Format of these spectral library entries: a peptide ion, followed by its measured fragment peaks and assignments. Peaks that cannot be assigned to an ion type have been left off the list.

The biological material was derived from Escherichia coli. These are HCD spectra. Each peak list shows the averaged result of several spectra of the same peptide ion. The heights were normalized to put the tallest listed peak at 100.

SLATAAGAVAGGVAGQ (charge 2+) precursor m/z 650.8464
101.071 9 imm(Q)
130.049 56 y1-NH3
147.077 100 y1
157.134 87 LA-CO internal
173.129 32 a2
185.130 37 LA internal
186.089 26 y2-H2O
187.071 51 y2-NH3
201.125 43 b2
204.098 94 y2
214.120 12 GGV internal
272.161 26 b3
275.134 42 y3
355.194 23 b4-H2O
426.231 26 b5-H2O
488.253 13 y6
497.268 14 b6-H2O
554.287 19 b7-H2O
559.283 11 y7
625.326 23 b8-H2O
643.331 19 b8
909.485 9 b12-H2O
Estimated probability: 99%

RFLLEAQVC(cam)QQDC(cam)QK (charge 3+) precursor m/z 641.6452
133.043 16 imm(C(cam))
147.113 28 y1
200.102 17 AQ internal
258.144 17 y2-NH3
289.096 15 C(cam)Q internal
417.258 14 b3
435.200 20 y3
530.341 25 b4
550.226 20 y4
623.315 100 b10++
659.387 73 b5
678.283 16 y5
730.421 32 b6
789.319 21 y6-NH3
806.340 16 y6
830.481 14 a7
858.482 61 b7
929.552 15 a8
949.346 14 y7-NH3
957.542 13 b8
966.373 34 y7
1065.439 18 y8
Estimated probability: 99%

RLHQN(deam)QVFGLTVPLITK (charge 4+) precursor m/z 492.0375
147.113 11 y1
173.129 14 TV-CO internal
183.150 31 PL-CO internal
197.129 6 VP internal
201.123 4 TV internal
211.144 48 PL internal
228.135 3 QV internal
230.150 6 y2-H2O
248.161 23 y2
270.192 4 b2
286.195 32 y5++
324.229 15 PLI internal
325.228 3 PLI internal M+1
325.672 12 b5++
361.245 22 y3
381.192 5 b6-NH3++
389.702 73 b6++
407.255 15 b3
430.230 7 b7-H2O++
439.236 51 b7++
474.332 12 y4
503.767 5 b8-H2O++
512.769 18 b8++
535.311 12 b4
541.281 73 b9++
571.383 100 y5
597.823 12 b10++
639.342 28 b11-H2O++
648.351 4 b11++
650.338 19 b5
670.455 9 y6
771.500 10 y7
778.395 20 b6
849.472 7 a7
877.464 17 b7
1024.542 4 b8
1081.555 14 b9
Estimated probability: 99%

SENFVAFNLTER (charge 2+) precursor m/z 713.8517
102.055 4 imm(E)
120.081 30 imm(F)
171.113 3 VA internal
175.119 36 y1
187.144 3 LT-CO internal
189.087 22 a2
203.103 6 TE-CO internal
215.140 3 LT internal
216.098 3 EN-CO internal
217.081 35 b2
231.097 8 TE internal
244.092 7 EN internal
331.124 37 b3
361.187 8 NFV internal
405.207 7 y3
450.199 15 a4
478.193 18 b4
479.189 3 b4 M+1
518.292 4 y4
632.338 17 y5
779.403 36 y6
833.411 3 y7-NH3
850.441 100 y7
949.510 57 y8
1096.579 18 y9
1210.616 7 y10
Estimated probability: 99%

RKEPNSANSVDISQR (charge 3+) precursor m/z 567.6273
175.120 14 y1
212.102 15 PN internal
303.178 8 y2
313.174 10 b5++
356.693 12 b6++
373.184 11 y3-NH3
383.198 10 b7-H2O++
390.209 35 y3
414.245 15 b3
440.721 9 b8-NH3++
441.217 10 b8-NH3++ M+1
483.740 14 b9-H2O++
492.746 11 b9++
503.293 47 y4
561.954 13 parent-NH3+++
562.281 14 parent-NH3+++ M+1
599.787 11 b11++
618.321 100 y5
717.385 24 y6
783.413 11 b7
804.417 32 y7
918.467 43 y8
Estimated probability: 99%